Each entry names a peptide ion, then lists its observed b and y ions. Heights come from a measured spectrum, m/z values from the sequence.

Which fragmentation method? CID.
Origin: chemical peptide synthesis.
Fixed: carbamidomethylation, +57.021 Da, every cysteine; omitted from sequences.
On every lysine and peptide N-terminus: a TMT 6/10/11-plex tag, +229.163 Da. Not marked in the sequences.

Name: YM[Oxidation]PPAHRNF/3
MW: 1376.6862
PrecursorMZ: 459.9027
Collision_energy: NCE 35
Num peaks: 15
166.086 11 y1
287.148 47 y4(2+)
371.193 11 y6(2+)
393.234 47 b1
419.720 53 y7(2+)
436.230 32 y3
471.739 5 b6(2+)
540.269 100 b2
549.789 16 b7(2+)
573.289 74 y4
606.811 37 b8(2+)
644.326 37 y5
741.379 47 y6
805.412 11 b5
838.432 11 y7

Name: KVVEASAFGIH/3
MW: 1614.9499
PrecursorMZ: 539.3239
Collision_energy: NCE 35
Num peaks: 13
156.077 4 y1
294.218 1 b1(2+)
343.752 2 b2(2+)
393.286 3 b3(2+)
457.807 3 b4(2+)
473.251 1 y4
493.326 4 b5(2+)
572.361 11 b7(2+)
631.320 2 y6
645.895 14 b8(2+)
674.405 100 b9(2+)
702.357 1 y7
730.948 40 b10(2+)

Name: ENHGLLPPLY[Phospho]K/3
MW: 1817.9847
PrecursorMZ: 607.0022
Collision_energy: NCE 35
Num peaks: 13
334.172 4 b4(2+)
376.276 3 y1
390.714 9 b5(2+)
415.225 4 y4(2+)
447.256 14 b6(2+)
463.751 100 y5(2+)
495.782 3 b7(2+)
520.293 5 y6(2+)
600.851 1 b9(2+)
780.420 3 b5
829.442 4 y4
893.504 47 b6
926.495 7 y5

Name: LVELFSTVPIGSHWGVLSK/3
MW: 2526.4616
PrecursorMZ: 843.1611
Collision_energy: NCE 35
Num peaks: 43
288.700 2 y3(2+)
338.234 2 y4(2+)
343.254 5 b1
366.744 1 y5(2+)
376.276 59 y1
442.323 7 b2
459.784 5 y6(2+)
463.308 28 y2
528.314 18 y7(2+)
571.365 18 b3
571.830 6 y8(2+)
576.392 39 y3
600.340 7 y9(2+)
656.882 11 y10(2+)
675.460 13 y4
684.449 35 b4
705.409 100 y11(2+)
732.482 94 y5
754.943 6 y12(2+)
805.467 58 y13(2+)
831.518 28 b5
848.983 2 y14(2+)
898.501 37 b14(2+)
918.550 60 b6
922.517 7 y15(2+)
927.012 21 b15(2+)
976.546 48 b16(2+)
979.059 5 y16(2+)
1019.597 14 b7
1033.088 23 b17(2+)
1043.580 31 y17(2+)
1055.620 11 y7
1076.604 14 b18(2+)
1093.115 5 y18(2+)
1118.666 30 b8
1142.652 15 y8
1199.673 12 y9
1312.757 4 y10
1328.803 6 b10
1385.824 1 b11
1409.810 26 y11
1472.856 5 b12
1609.926 2 y13

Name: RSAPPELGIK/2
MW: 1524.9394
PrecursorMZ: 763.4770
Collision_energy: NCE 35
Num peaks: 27
369.727 4 b5(2+)
376.276 59 y1
386.271 24 b1
434.248 2 b6(2+)
443.284 2 y6(2+)
473.303 10 b2
489.360 9 y2
490.790 4 b7(2+)
491.810 8 y7(2+)
519.301 7 b8(2+)
527.329 18 y8(2+)
544.340 37 b3
546.381 34 y3
570.845 6 y9(2+)
575.843 9 b9(2+)
641.393 6 b4
659.465 84 y4
738.446 6 b5
788.508 5 y5
867.489 73 b6
885.561 14 y6
980.573 17 b7
982.613 100 y7
1037.594 11 b8
1053.651 26 y8
1140.683 44 y9
1150.678 34 b9

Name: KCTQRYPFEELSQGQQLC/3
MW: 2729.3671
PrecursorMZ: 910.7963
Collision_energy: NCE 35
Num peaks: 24
292.133 4 y2
420.191 2 y3
424.757 2 b3(2+)
566.837 9 b5(2+)
587.428 4 b1
605.271 4 y5
648.368 8 b6(2+)
696.895 2 b7(2+)
733.330 4 y6
770.429 40 b8(2+)
820.362 8 y7
834.950 32 b9(2+)
877.912 2 y14(2+)
899.472 13 b10(2+)
933.446 2 y8
941.941 4 y15(2+)
956.014 66 b11(2+)
999.530 38 b12(2+)
1063.559 70 b13(2+)
1092.070 32 b14(2+)
1132.666 2 b5
1156.099 96 b15(2+)
1220.128 100 b16(2+)
1276.670 49 b17(2+)

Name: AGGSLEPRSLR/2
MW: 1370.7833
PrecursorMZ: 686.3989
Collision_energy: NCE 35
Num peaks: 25
288.203 2 y2
301.207 4 b1
358.229 3 b2
375.235 5 y3
415.250 4 b3
479.277 2 y8(2+)
499.285 4 b8(2+)
502.282 6 b4
507.788 4 y9(2+)
531.336 2 y4
536.299 3 y10(2+)
542.801 4 b9(2+)
599.343 15 b10(2+)
615.366 11 b5
628.389 65 y5
744.409 100 b6
757.432 3 y6
841.462 3 b7
870.516 5 y7
957.548 3 y8
997.563 4 b8
1014.569 2 y9
1071.591 5 y10
1084.595 2 b9
1197.679 12 b10

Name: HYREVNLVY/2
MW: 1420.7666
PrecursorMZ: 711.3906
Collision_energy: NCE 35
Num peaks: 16
367.229 2 b1
408.222 4 b4(2+)
457.756 6 b5(2+)
508.277 6 y4
514.777 24 b6(2+)
530.292 1 b2
571.319 66 b7(2+)
607.345 15 y5
620.854 100 b8(2+)
815.436 1 b4
892.489 1 y7
914.505 2 b5
1028.547 3 b6
1055.552 4 y8
1141.632 5 b7
1240.700 1 b8

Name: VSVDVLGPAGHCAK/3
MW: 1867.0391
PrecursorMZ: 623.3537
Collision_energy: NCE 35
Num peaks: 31
329.239 7 b1
372.705 36 y4(2+)
376.276 23 y1
401.216 19 y5(2+)
416.271 4 b2
436.734 5 y6(2+)
447.313 55 y2
485.261 56 y7(2+)
513.771 64 y8(2+)
515.339 9 b3
570.313 19 y9(2+)
607.344 100 y3
630.366 51 b4
631.359 27 b11(2+)
677.361 4 y11(2+)
711.374 31 b12(2+)
726.895 3 y12(2+)
729.434 43 b5
744.402 26 y4
746.893 10 b13(2+)
770.411 18 y13(2+)
801.424 29 y5
842.518 46 b6
872.461 10 y6
899.540 58 b7
969.514 10 y7
996.593 1 b8
1026.535 11 y8
1067.630 16 b9
1124.651 22 b10
1139.619 2 y9

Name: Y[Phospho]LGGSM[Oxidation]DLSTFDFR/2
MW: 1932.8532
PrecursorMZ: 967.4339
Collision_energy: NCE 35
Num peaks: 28
322.187 84 y2
437.214 7 y3
473.200 14 b1
574.258 1 y9(2+)
584.283 5 y4
586.284 9 b2
617.774 1 y10(2+)
643.305 7 b3
646.285 1 y11(2+)
685.330 11 y5
700.327 8 b4
731.338 3 y13(2+)
772.362 27 y6
787.359 4 b5
885.446 100 y7
934.394 27 b6
1000.473 11 y8
1049.421 62 b7
1147.509 3 y9
1162.505 21 b8
1234.541 3 y10
1249.537 4 b9
1291.562 4 y11
1348.584 11 y12
1461.668 11 y13
1497.653 3 b11
1612.680 74 b12
1759.749 7 b13

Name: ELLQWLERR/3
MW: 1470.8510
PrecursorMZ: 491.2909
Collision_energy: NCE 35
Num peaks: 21
166.114 100 y2(2+)
175.119 35 y1
230.635 7 y3(2+)
287.177 7 y4(2+)
331.220 13 y2
359.213 20 b1
380.217 20 y5(2+)
444.246 20 y6(2+)
460.263 18 y3
472.297 66 b2
500.788 3 y7(2+)
557.330 51 y8(2+)
573.347 18 y4
585.381 75 b3
649.377 94 b8(2+)
713.440 89 b4
759.426 10 y5
899.519 18 b5
1012.603 7 b6
1113.653 2 y8
1141.646 57 b7

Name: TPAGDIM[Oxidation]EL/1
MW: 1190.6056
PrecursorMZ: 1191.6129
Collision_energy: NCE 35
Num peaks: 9
408.180 1 y3
499.308 6 b3
556.329 4 b4
671.356 100 b5
693.312 1 y6
784.440 34 b6
861.402 73 y8
931.476 12 b7
1060.518 33 b8

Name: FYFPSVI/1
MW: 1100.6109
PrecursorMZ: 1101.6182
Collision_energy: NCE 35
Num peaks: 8
377.239 1 b1
415.255 4 y4
540.302 51 b2
562.324 1 y5
687.370 100 b3
784.423 12 b4
871.455 26 b5
970.524 76 b6

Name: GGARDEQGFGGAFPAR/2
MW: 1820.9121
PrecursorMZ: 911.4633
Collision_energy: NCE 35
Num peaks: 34
343.209 12 y3
344.213 5 b2
415.250 5 b3
490.277 7 y4
561.314 5 y5
571.351 18 b4
602.799 3 b10(2+)
618.336 8 y6
626.291 5 y12(2+)
631.310 10 b11(2+)
666.828 27 b12(2+)
675.357 8 y7
686.378 100 b5
704.342 5 y13(2+)
740.363 45 b13(2+)
768.371 7 y15(2+)
788.889 10 b14(2+)
815.421 33 b6
822.426 7 y8
824.407 22 b15(2+)
879.447 48 y9
943.479 7 b7
1000.501 5 b8
1007.506 48 y10
1136.548 92 y11
1147.569 7 b9
1204.591 7 b10
1251.575 30 y12
1261.612 7 b11
1332.649 12 b12
1478.714 3 y14
1479.718 35 b13
1576.771 2 b14
1647.808 30 b15